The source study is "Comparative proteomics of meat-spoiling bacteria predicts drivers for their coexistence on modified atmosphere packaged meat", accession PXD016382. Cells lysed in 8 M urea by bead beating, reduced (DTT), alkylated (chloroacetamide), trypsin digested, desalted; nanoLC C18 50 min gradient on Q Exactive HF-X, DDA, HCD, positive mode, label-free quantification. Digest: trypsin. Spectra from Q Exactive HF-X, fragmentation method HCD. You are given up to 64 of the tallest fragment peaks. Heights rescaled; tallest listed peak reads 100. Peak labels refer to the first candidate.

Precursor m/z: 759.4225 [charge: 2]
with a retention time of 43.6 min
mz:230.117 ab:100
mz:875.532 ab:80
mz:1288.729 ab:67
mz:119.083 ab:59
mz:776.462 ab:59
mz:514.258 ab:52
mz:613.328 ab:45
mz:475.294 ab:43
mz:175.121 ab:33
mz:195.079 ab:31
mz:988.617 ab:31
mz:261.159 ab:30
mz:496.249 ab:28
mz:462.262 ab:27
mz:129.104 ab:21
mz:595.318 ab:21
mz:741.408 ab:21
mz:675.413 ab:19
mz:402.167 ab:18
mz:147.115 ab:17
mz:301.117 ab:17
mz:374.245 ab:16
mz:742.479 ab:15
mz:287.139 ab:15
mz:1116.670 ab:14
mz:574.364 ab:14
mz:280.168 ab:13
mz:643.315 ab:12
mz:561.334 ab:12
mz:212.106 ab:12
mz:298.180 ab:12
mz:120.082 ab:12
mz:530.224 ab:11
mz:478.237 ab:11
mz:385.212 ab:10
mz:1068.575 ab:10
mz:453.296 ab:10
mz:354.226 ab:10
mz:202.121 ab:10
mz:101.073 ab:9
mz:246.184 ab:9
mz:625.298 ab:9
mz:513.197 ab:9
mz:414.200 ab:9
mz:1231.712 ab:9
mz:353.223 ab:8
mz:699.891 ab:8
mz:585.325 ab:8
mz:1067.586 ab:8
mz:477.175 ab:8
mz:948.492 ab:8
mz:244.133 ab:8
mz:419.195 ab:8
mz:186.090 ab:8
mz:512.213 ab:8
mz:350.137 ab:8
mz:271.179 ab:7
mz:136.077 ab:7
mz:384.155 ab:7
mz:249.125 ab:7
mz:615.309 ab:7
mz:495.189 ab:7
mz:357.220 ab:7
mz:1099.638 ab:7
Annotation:
147.115: y1 +K
261.159: y2 +N
374.245: y3 +L
475.294: y4 +T
574.364: y5 +V
675.413: y6 +T
776.462: y7 +T
875.532: y8 +V
988.617: y9 +I
1116.670: y10 +Q
1231.712: y11 +D
1288.729: y12 +G
230.117: b2 +TQ
287.139: b3 +G
402.167: b4 +D
530.224: b5 +Q
643.315: b6 +I
129.104: y1-18
244.133: y2-17
357.220: y3-17
699.891: y13-18^2
212.106: b2-18
384.155: b4-18
512.213: b5-18
513.197: b5-17
625.298: b6-18
202.121: a2
186.090: int QG
301.117: int QGD
101.073: Imm-Q
Peptide matches:
- TQGDQIVTTVTLNK (confidence 99%)
Modified residues: none; Calculated monoisotopic mass: 1516.8097 Da; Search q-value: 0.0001; Protein match: CDP-glycerol glycerophosphotransferase family protein (RAK27_01415, A0AAW9JLN7); Precursor neutral mass: 1516.830 Da